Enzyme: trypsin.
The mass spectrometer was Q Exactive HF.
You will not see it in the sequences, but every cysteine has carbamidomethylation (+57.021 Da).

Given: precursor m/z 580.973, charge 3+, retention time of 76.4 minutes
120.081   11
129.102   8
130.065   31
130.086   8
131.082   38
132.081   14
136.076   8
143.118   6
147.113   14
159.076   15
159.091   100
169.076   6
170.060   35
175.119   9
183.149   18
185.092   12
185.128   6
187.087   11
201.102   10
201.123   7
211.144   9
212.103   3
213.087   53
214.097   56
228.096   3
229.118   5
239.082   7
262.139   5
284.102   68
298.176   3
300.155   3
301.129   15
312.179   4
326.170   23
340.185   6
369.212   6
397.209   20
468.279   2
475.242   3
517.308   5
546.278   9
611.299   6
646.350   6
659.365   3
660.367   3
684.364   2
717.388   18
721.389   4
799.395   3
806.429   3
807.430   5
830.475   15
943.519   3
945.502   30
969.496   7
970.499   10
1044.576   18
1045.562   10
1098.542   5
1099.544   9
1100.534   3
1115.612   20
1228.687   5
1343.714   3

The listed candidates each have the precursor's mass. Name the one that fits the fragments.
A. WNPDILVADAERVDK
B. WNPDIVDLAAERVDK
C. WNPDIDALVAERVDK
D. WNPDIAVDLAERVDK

Selected: D, WNPDIAVDLAERVDK.

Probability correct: 0.90
Fragment assignments: 159.091 -> immonium W | 284.102 -> b2-NH3 | 945.502 -> y8 | 326.170 -> PDI internal | 397.209 -> PDIA internal | 1115.612 -> y10 | 1044.576 -> y9 | 717.388 -> y6 | 830.475 -> y7 | 301.129 -> b2 | 147.113 -> y1 | 130.086 -> y1-NH3 | 129.102 -> y1-H2O | 611.299 -> PDIAVD internal | 646.350 -> y5 | 1228.687 -> y11 | 262.139 -> y2 | 517.308 -> y4 | 300.155 -> DIA internal | 1343.714 -> y12